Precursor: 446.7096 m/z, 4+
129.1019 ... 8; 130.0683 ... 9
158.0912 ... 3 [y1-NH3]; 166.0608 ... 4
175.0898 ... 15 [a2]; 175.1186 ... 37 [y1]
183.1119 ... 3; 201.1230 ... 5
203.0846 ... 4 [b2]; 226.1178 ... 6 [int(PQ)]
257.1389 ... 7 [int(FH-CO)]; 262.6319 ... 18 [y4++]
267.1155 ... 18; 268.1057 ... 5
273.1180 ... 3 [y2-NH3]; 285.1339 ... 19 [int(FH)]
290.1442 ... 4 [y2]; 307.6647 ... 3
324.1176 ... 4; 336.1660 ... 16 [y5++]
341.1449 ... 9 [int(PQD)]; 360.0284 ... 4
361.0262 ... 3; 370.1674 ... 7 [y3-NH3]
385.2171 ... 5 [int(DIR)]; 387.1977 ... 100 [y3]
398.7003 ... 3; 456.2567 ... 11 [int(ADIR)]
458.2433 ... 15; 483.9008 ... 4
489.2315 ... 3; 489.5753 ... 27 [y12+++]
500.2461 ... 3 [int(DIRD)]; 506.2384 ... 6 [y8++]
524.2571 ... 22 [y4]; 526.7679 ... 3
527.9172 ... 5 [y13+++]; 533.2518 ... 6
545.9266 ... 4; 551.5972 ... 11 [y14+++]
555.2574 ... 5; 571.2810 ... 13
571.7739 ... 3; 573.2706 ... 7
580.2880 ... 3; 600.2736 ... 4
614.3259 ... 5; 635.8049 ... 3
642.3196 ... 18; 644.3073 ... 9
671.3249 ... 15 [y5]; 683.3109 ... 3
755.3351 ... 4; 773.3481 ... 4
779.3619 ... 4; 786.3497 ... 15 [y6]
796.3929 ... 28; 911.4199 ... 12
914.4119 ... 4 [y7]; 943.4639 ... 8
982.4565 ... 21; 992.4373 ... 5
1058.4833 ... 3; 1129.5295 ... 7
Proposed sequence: MADIRDAPQDFHPDR 99%
Modifications: none
Precursor error: -0.8 ppm
Source protein: Filamin-A (FLNA, P21333)
Protein positions: 660-674
Taxon: Homo sapiens
Neutral mass: 1782.809 Da

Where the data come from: The sample was obtained from Homo sapiens. The experiment used HCD for fragmentation.